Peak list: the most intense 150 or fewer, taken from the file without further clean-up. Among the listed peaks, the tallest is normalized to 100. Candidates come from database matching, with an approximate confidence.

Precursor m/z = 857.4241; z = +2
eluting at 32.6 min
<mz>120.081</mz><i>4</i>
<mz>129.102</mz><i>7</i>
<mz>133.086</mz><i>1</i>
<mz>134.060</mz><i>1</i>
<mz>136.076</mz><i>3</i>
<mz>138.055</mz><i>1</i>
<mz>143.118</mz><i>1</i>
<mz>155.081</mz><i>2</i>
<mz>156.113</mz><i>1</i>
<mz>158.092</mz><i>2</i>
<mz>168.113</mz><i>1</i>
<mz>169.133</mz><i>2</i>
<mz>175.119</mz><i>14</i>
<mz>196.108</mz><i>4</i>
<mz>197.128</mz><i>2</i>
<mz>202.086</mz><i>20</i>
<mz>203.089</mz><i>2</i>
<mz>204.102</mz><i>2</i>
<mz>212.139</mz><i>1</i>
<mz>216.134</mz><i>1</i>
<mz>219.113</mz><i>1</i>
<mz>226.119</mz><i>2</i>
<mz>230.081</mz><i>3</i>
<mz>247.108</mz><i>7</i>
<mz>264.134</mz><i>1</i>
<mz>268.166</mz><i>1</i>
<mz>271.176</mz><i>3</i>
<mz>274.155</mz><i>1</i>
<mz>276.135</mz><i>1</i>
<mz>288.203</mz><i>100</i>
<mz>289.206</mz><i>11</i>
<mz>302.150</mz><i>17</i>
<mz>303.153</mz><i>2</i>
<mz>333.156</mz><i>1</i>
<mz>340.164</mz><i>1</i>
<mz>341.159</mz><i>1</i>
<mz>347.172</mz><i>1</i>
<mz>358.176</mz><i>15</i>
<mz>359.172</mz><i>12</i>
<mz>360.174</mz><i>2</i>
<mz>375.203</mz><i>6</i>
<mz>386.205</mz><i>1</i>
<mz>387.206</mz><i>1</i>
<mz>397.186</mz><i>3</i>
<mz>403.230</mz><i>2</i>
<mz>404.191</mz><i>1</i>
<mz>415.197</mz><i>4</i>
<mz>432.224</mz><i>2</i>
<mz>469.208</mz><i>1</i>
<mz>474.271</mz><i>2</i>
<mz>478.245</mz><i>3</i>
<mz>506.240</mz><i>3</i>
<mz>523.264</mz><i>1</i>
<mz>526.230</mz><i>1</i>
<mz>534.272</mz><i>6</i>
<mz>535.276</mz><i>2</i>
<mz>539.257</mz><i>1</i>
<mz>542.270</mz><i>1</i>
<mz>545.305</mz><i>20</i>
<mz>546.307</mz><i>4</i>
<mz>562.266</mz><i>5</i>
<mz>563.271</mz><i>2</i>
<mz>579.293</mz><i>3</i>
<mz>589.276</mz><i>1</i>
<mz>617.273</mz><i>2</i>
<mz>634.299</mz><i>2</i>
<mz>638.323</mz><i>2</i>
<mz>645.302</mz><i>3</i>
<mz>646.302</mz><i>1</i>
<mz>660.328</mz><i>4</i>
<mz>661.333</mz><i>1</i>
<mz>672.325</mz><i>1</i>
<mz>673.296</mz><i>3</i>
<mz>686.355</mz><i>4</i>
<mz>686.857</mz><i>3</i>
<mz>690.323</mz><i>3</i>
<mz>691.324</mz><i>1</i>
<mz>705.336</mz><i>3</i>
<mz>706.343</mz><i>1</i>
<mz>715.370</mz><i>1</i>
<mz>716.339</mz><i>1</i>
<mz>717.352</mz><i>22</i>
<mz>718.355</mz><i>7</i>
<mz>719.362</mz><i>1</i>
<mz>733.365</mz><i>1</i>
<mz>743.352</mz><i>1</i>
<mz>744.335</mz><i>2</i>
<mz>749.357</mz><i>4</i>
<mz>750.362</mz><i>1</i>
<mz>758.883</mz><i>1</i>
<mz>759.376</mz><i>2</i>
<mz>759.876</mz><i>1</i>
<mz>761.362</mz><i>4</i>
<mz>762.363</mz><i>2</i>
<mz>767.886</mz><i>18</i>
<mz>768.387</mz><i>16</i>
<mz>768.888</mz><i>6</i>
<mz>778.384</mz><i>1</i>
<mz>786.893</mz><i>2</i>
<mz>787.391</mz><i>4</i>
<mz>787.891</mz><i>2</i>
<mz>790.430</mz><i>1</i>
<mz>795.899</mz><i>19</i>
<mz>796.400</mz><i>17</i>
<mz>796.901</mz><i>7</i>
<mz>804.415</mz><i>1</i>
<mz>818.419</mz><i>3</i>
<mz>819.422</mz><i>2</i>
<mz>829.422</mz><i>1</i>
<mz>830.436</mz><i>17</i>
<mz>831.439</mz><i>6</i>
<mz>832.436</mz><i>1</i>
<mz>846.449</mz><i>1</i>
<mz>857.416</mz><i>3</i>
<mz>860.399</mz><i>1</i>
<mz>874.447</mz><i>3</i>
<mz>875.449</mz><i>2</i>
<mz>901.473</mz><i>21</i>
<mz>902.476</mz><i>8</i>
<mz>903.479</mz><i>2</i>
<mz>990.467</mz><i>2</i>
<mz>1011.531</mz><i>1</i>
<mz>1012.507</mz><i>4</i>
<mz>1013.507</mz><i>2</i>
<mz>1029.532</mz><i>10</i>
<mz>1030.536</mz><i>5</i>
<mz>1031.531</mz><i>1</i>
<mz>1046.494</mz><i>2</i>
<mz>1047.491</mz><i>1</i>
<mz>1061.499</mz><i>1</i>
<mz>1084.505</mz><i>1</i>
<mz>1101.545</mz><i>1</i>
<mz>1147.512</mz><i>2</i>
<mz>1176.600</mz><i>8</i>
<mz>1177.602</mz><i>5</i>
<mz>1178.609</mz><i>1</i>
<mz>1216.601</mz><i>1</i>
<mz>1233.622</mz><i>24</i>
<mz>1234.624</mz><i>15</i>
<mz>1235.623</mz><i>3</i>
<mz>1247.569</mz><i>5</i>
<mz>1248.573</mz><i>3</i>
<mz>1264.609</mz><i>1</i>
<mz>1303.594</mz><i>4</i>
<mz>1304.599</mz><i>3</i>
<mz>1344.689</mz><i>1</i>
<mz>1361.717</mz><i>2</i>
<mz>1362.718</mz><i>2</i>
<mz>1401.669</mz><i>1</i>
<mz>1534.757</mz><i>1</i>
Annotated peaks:
m/z 120.081: immonium F
m/z 136.076: immonium Y
m/z 158.092: y(1)-17
m/z 175.119: y(1)
m/z 271.176: y(2)-17
m/z 276.135: internal FQ
m/z 288.203: y(2)
m/z 289.206: y(2) isotope
m/z 333.156: internal GFQ
m/z 347.172: internal FQA
m/z 386.205: y(3)-17
m/z 403.230: y(3)
m/z 404.191: internal GFQA
m/z 474.271: y(4)
m/z 545.305: y(5)
m/z 546.307: y(5) isotope
m/z 660.328: y(6)
m/z 661.333: y(6) isotope
m/z 717.352: y(7)
m/z 718.355: y(7) isotope
m/z 719.362: y(7) 2nd isotope
m/z 749.357: b(6)-64
m/z 750.362: b(6)-64 isotope
m/z 761.362: b(14)-18^2
m/z 830.436: y(8)
m/z 831.439: y(8) isotope
m/z 832.436: y(8) 2nd isotope
m/z 857.416: p^2
m/z 901.473: y(9)
m/z 902.476: y(9) isotope
m/z 903.479: y(9) 2nd isotope
m/z 1012.507: y(10)-17
m/z 1013.507: y(10)-17 isotope
m/z 1029.532: y(10)
m/z 1030.536: y(10) isotope
m/z 1031.531: y(10) 2nd isotope
m/z 1176.600: y(11)
m/z 1177.602: y(11) isotope
m/z 1178.609: y(11) 2nd isotope
m/z 1216.601: y(12)-17
m/z 1233.622: y(12)
m/z 1234.624: y(12) isotope
m/z 1235.623: y(12) 2nd isotope
m/z 1344.689: y(13)-17
m/z 1361.717: y(13)
m/z 1362.718: y(13) isotope
Best candidate: (+42.01)-M(+15.99)YKGFQALGDAADIR, probability 90%
Chemical formula: C75H116N20O24S | Monoisotopic mass: 1712.8192 Da | Explained intensity: 51% | Cleavages seen: 13 of 14 | Protein's organism: Homo sapiens | Precursor neutral mass: 1712.834 Da | Residues whose order the peaks leave open: M1-Y2

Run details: The material is from Homo sapiens. Conditioned medium fractionated with 30 kDa and 3 kDa spin filters; cell lysate short SDS-PAGE and in-gel digestion; nanoUPLC C18 reversed phase coupled to a Q Exactive Plus, positive mode, top-12 HCD, label-free. The sample: strain: primary adipose-derived stem cells; medium: StemPro E8 serum- and albumin-free medium; time: 24 h preconditioning; method: nanoUPLC C18 reversed phase, Q Exactive Plus, positive mode, label-free. Protease for the digest: trypsin. MS2 fragmentation method: HCD.